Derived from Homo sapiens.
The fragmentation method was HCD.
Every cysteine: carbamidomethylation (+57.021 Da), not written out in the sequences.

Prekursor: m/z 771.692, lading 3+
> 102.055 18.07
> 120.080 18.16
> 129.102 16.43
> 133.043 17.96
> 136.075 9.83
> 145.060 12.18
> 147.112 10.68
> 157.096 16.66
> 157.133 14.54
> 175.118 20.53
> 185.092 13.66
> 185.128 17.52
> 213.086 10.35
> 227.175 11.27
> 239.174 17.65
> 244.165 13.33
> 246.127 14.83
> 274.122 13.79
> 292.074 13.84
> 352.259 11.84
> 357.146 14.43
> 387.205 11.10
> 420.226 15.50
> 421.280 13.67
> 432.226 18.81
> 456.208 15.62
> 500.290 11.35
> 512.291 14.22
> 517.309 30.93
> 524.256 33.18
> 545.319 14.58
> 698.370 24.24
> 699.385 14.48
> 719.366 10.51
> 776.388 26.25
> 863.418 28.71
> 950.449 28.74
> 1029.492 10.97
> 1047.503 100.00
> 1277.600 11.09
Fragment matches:
1047.503 → y11
524.256 → y11(2+)
517.309 → y5
950.449 → y10
863.418 → y9
776.388 → y8
175.118 → y1
120.080 → imm F
102.055 → imm E
133.043 → imm C(cam)
157.096 → internal-PS-CO
456.208 → b5-H2O
246.127 → internal-CL-CO
274.122 → internal-CL
185.092 → internal-PS
145.060 → b2
1277.600 → y13
1029.492 → y11-H2O
719.366 → y7
First choice: SGETVAAFCLTEPSSGSDAASIR (90%)
Modified residues: only the fixed ones; Formula: C95H153N27O38S; Cleavages seen: 9 of 22; From protein: Very long-chain specific acyl-CoA dehydrogenase, mitochondrial (ACADVL, P49748); Taxon: Homo sapiens; Order not shown by the fragments: S1-G2, E3-L10, T11-E12, S17-D18, A19-I22